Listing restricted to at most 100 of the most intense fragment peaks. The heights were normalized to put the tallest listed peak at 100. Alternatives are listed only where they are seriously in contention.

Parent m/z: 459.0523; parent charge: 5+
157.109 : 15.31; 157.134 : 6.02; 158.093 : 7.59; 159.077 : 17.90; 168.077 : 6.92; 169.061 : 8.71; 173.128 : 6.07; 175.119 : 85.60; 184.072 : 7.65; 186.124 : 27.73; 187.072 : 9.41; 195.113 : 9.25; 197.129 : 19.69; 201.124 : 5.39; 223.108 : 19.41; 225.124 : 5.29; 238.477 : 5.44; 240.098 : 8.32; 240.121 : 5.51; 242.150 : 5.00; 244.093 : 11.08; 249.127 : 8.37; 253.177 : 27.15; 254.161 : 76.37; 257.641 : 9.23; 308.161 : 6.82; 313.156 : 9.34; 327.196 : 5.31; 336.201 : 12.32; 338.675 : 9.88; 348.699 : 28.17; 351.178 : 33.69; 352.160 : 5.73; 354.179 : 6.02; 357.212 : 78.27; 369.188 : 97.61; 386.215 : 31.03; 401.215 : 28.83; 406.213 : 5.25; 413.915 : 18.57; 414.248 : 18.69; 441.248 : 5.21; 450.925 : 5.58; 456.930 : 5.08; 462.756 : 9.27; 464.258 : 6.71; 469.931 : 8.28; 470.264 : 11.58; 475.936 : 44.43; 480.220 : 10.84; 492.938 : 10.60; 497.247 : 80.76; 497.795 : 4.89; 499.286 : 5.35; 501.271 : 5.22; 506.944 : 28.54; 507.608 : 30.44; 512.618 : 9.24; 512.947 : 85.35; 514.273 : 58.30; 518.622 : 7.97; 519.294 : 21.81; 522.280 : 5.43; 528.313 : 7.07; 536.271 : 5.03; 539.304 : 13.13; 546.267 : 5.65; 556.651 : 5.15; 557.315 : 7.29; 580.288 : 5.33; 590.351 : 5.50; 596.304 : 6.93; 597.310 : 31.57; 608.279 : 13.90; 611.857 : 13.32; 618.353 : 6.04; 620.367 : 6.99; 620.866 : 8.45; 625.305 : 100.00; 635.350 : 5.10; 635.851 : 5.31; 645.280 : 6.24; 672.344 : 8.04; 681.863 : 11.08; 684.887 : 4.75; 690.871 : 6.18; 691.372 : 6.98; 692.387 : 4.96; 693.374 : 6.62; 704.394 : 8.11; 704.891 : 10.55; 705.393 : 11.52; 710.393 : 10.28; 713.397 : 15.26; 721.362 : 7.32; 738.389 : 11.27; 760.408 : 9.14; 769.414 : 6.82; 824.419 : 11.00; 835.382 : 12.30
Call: RPDQQLQGEGKIIDRRPER
Est. probability: 99%
Alternatives: -
Modified residues: none; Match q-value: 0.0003; Source protein: SERPINE1 mRNA-binding protein 1 (SERBP1, Q8NC51); Protein's organism: Homo sapiens; Order not fixed by the main ion series: R1-P2, G10-D14, P17-E18
Assigned peaks: 175.12 -> y(1)+; 401.22 -> y(3)+; 557.32 -> y(4)+; 357.21 -> y(5)++; 238.48 -> y(5)+++; 620.37 -> y(10)++; 413.92 -> y(10)+++; 684.89 -> y(11)++; 456.93 -> y(11)+++; 713.40 -> y(12)++; 475.94 -> y(12)+++; 518.62 -> y(13)+++; 254.16 -> b(2)+; 369.19 -> b(3)+; 497.25 -> b(4)+; 249.13 -> b(4)++; 625.31 -> b(5)+; 313.16 -> b(5)++; 738.39 -> b(6)+; 157.11 -> y(1)-H2O+; 158.09 -> y(1)-NH3+; 539.30 -> y(4)-H2O+; 348.70 -> y(5)-NH3++; 406.21 -> y(6)-NH3++; 462.76 -> y(7)-NH3++; 519.29 -> y(8)-NH3++; 611.86 -> y(10)-NH3++; 704.39 -> y(12)-H2O++; 704.89 -> y(12)-NH3++; 351.18 -> b(3)-H2O+; 352.16 -> b(3)-NH3+; 480.22 -> b(4)-NH3+; 240.12 -> b(4)-H2O++; 608.28 -> b(5)-NH3+; 721.36 -> b(6)-NH3+; 546.27 -> b(10)-H2O++; 597.31 -> a(5)+; 710.39 -> a(6)+; 159.08 -> internal-GE-CO; 169.06 -> internal-GE-H2O; 186.12 -> internal-GK; 187.07 -> internal-GE; 242.15 -> internal-QL; 244.09 -> internal-DQ; 414.25 -> y(10)+++ iso1; 620.87 -> y(10)++ iso1; 705.39 -> y(12)-NH3++ iso1

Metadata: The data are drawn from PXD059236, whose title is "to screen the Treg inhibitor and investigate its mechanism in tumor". Sample from Homo sapiens. The enzyme used for digestion was trypsin. Recorded with HCD fragmentation (instrument: Orbitrap Fusion Lumos).